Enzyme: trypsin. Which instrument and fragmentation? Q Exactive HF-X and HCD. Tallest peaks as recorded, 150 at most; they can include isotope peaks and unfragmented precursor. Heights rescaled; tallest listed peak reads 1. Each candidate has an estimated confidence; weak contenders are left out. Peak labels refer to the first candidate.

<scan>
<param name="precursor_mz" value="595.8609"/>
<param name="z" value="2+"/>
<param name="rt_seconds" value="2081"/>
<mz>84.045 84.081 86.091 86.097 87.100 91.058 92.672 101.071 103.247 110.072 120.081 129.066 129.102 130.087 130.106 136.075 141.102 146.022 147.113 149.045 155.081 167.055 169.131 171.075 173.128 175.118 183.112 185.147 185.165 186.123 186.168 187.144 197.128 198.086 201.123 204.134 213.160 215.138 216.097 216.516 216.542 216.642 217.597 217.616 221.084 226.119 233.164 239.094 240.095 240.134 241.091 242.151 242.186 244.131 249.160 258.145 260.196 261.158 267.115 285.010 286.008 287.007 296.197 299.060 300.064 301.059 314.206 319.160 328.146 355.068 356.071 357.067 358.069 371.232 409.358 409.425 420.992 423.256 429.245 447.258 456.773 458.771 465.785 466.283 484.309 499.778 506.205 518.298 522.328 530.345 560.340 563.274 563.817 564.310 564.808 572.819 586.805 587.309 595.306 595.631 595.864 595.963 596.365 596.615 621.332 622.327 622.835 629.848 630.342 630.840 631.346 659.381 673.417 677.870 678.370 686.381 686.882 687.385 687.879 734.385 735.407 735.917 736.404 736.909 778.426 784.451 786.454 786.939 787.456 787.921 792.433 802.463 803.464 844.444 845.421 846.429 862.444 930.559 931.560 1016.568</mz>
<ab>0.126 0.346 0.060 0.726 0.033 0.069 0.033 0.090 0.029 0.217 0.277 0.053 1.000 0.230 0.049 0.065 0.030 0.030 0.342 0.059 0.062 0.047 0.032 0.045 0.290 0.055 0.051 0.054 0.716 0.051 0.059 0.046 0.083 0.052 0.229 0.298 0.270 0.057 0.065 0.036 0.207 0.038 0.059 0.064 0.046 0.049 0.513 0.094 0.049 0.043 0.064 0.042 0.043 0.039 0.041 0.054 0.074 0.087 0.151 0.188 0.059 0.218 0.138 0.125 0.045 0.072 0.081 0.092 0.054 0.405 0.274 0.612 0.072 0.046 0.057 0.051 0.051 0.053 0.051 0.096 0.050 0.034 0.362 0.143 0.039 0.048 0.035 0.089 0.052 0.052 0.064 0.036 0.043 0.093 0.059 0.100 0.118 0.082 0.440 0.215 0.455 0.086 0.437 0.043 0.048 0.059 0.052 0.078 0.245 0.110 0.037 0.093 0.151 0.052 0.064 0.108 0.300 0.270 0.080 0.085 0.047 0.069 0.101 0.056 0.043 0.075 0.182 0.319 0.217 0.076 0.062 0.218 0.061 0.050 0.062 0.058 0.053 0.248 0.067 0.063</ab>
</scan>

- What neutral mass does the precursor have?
  1189.707 Da, the result of (m/z minus 1.00728) times 2.

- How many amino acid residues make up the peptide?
  The peptide has 10 residues.

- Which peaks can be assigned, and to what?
  147.113 y1, 204.134 y2, 319.160 y3, 447.258 y4, 560.340 y5, 673.417 y6, 802.463 y7, 930.559 y8, 465.785 y8++, 522.328 y9++, 261.158 b2, 518.298 b4, 129.102 y1-H2O, 130.087 y1-NH3, 186.123 y2-H2O, 429.245 y4-H2O, 784.451 y7-H2O, 456.773 y8-H2O++, 233.164 a2, 595.864 precursor++, 484.309 int(IKEL), 84.045 imm. E-H2O, 84.081 imm. K-NH3, 86.097 imm. L/I, 120.081 imm. F, 87.100 imm. L/I isotope, 130.106 y1-H2O isotope, 466.283 y8++ isotope, 596.365 precursor++ isotope, 803.464 y7 isotope, 931.560 y8 isotope

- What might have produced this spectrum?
  #1 FIKELIKDGK (99%)

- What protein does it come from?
  Rho GTPase-activating protein 10 (Arhgap10, Q6Y5D8), residues 35 to 44; it is shared, with other genes numbering 1.

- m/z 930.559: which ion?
  Ion: y8. m/z: 930.559. Corresponds to the last 8 residues (KELIKDGK), charge 1+.

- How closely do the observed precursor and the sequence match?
  Expected m/z 595.8608; deviation +0.2 ppm.